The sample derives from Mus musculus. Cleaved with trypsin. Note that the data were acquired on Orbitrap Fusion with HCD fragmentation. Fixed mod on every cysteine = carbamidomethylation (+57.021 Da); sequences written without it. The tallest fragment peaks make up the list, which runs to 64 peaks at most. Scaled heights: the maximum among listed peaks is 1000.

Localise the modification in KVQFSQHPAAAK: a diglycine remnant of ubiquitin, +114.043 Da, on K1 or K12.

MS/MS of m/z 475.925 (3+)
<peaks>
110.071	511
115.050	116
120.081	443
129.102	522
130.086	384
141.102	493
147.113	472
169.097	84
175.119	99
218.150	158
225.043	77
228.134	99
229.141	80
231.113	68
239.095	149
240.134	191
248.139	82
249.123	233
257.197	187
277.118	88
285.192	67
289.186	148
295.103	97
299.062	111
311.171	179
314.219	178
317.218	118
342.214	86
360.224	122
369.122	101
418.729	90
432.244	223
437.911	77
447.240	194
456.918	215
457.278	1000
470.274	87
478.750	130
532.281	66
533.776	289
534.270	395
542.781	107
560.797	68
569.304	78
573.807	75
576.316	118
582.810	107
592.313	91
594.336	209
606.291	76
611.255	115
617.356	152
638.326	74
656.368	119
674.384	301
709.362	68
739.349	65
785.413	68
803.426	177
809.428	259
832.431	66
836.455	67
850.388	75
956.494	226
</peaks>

What is seen for y(1)+ at 147.113, y(5)+ at 457.278 and b(8)++ at 533.776 fits K1 and does not fit K12. K[GG]VQFSQHPAAAK, with K1 as the site.

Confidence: 99%
Peak identities:
m/z 147.113: y(1)+
m/z 218.150: y(2)+
m/z 289.186: y(3)+
m/z 360.224: y(4)+
m/z 457.278: y(5)+
m/z 229.141: y(5)++
m/z 594.336: y(6)+
m/z 809.428: y(8)+
m/z 956.494: y(9)+
m/z 478.750: y(9)++
m/z 542.781: y(10)++
m/z 592.313: y(11)++
m/z 342.214: b(2)+
m/z 470.274: b(3)+
m/z 832.431: b(6)+
m/z 533.776: b(8)++
m/z 129.102: y(1)-H2O+
m/z 130.086: y(1)-NH3+
m/z 534.270: y(10)-NH3++
m/z 314.219: a(2)+
m/z 141.102: int(PA-CO)
m/z 169.097: int(PA)
m/z 228.134: int(VQ)
m/z 240.134: int(PAA)
m/z 311.171: int(PAAA)
m/z 110.071: Imm-H
m/z 120.081: Imm-F